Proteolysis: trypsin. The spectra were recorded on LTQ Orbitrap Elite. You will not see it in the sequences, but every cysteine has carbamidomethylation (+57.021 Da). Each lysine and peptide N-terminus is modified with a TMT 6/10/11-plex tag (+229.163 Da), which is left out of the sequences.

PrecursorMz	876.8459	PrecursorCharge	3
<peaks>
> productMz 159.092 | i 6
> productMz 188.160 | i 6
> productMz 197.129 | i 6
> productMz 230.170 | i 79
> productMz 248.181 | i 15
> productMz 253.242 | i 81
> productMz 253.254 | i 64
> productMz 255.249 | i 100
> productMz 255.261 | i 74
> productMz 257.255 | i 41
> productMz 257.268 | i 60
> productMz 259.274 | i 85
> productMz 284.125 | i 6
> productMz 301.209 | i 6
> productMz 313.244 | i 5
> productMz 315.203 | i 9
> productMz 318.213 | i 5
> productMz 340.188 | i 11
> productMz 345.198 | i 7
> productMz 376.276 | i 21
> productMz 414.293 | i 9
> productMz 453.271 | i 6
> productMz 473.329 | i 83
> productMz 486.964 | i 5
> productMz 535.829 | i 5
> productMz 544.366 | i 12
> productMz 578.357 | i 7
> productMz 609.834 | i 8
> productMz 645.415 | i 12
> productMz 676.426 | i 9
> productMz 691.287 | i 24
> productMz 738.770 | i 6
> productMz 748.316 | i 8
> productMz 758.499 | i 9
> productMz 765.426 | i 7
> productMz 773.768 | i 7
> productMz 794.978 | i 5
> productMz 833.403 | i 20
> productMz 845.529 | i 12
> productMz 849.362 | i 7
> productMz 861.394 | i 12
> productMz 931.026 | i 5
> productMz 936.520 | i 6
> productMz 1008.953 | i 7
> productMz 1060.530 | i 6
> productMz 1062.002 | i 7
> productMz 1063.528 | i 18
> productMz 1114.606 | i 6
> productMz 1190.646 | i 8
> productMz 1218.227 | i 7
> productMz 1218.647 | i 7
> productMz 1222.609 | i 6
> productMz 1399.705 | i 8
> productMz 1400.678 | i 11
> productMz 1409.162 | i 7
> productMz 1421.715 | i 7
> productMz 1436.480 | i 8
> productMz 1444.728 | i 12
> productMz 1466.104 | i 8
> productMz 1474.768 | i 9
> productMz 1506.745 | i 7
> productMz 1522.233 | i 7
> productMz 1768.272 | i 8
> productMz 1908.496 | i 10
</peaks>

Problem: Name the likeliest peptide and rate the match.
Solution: GCEDGLKPELLISLTAPK
How sure: secure, 99%

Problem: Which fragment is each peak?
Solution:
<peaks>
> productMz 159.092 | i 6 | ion unassigned
> productMz 188.160 | i 6 | ion unassigned
> productMz 197.129 | i 6 | ion unassigned
> productMz 230.170 | i 79 | ion whole tag
> productMz 248.181 | i 15 | ion unassigned
> productMz 253.242 | i 81 | ion unassigned
> productMz 253.254 | i 64 | ion unassigned
> productMz 255.249 | i 100 | ion unassigned
> productMz 255.261 | i 74 | ion unassigned
> productMz 257.255 | i 41 | ion unassigned
> productMz 257.268 | i 60 | ion unassigned
> productMz 259.274 | i 85 | ion unassigned
> productMz 284.125 | i 6 | ion unassigned
> productMz 301.209 | i 6 | ion unassigned
> productMz 313.244 | i 5 | ion unassigned
> productMz 315.203 | i 9 | ion unassigned
> productMz 318.213 | i 5 | ion unassigned
> productMz 340.188 | i 11 | ion unassigned
> productMz 345.198 | i 7 | ion unassigned
> productMz 376.276 | i 21 | ion y1
> productMz 414.293 | i 9 | ion unassigned
> productMz 453.271 | i 6 | ion unassigned
> productMz 473.329 | i 83 | ion y2
> productMz 486.964 | i 5 | ion unassigned
> productMz 535.829 | i 5 | ion unassigned
> productMz 544.366 | i 12 | ion y3
> productMz 578.357 | i 7 | ion unassigned
> productMz 609.834 | i 8 | ion b7^2
> productMz 645.415 | i 12 | ion y4
> productMz 676.426 | i 9 | ion unassigned
> productMz 691.287 | i 24 | ion b4
> productMz 738.770 | i 6 | ion unassigned
> productMz 748.316 | i 8 | ion b5
> productMz 758.499 | i 9 | ion y5
> productMz 765.426 | i 7 | ion unassigned
> productMz 773.768 | i 7 | ion unassigned
> productMz 794.978 | i 5 | ion unassigned
> productMz 833.403 | i 20 | ion a6
> productMz 845.529 | i 12 | ion y6
> productMz 849.362 | i 7 | ion unassigned
> productMz 861.394 | i 12 | ion b6
> productMz 931.026 | i 5 | ion unassigned
> productMz 936.520 | i 6 | ion unassigned
> productMz 1008.953 | i 7 | ion unassigned
> productMz 1060.530 | i 6 | ion unassigned
> productMz 1062.002 | i 7 | ion unassigned
> productMz 1063.528 | i 18 | ion unassigned
> productMz 1114.606 | i 6 | ion unassigned
> productMz 1190.646 | i 8 | ion unassigned
> productMz 1218.227 | i 7 | ion unassigned
> productMz 1218.647 | i 7 | ion b7
> productMz 1222.609 | i 6 | ion unassigned
> productMz 1399.705 | i 8 | ion unassigned
> productMz 1400.678 | i 11 | ion unassigned
> productMz 1409.162 | i 7 | ion unassigned
> productMz 1421.715 | i 7 | ion unassigned
> productMz 1436.480 | i 8 | ion unassigned
> productMz 1444.728 | i 12 | ion b9
> productMz 1466.104 | i 8 | ion unassigned
> productMz 1474.768 | i 9 | ion unassigned
> productMz 1506.745 | i 7 | ion unassigned
> productMz 1522.233 | i 7 | ion unassigned
> productMz 1768.272 | i 8 | ion unassigned
> productMz 1908.496 | i 10 | ion unassigned
</peaks>